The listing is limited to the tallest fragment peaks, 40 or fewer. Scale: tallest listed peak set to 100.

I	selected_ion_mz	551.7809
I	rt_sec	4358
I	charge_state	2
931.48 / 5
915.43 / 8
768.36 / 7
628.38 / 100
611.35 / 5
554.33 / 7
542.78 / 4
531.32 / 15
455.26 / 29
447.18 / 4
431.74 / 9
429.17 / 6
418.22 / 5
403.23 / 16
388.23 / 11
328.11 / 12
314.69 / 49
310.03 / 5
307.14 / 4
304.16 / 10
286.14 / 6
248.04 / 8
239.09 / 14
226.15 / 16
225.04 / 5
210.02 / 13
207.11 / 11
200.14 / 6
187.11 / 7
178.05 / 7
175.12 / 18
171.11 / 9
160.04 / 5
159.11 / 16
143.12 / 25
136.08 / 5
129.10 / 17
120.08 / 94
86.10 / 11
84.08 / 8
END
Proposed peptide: [-17.0265]-QESFPKVER
P(correct): 0.99
Other possibilities: none found
PTMs: cyclisation to pyroglutamate on the N-terminus
Formula: C49H75N13O16
Monoisotopic mass: 1101.5455 Da
Precursor mass error: +1.6 ppm
Intensity explained: 60%
Bonds covered: 7 of 8
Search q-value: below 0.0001
Protein: IP13321p (Dmel\CG15784, Q9W4C1)
Residues: 512-520
Residues whose order the peaks leave open: Q1-E2
Fragment assignments: 628.38 y5 | 120.08 imm(F) | 314.69 y5++ | 175.12 y1 | 403.23 y3 | 226.15 internal-PK | 531.32 y4 | 328.11 b3 | 388.23 y6++ | 304.16 y2 | 431.74 y7++ | 84.08 imm(K-NH3) | 611.35 y5-NH3 | 542.78 parent-H2O++

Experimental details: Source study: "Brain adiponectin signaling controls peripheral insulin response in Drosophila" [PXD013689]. Sample: Drosophila melanogaster. Recorded for this sample: material: whole larvae lysate; extract: anti-Myc immunoprecipitation. Proteins were proteolysed with trypsin. The mass spectrometer used for acquisition was Q Exactive.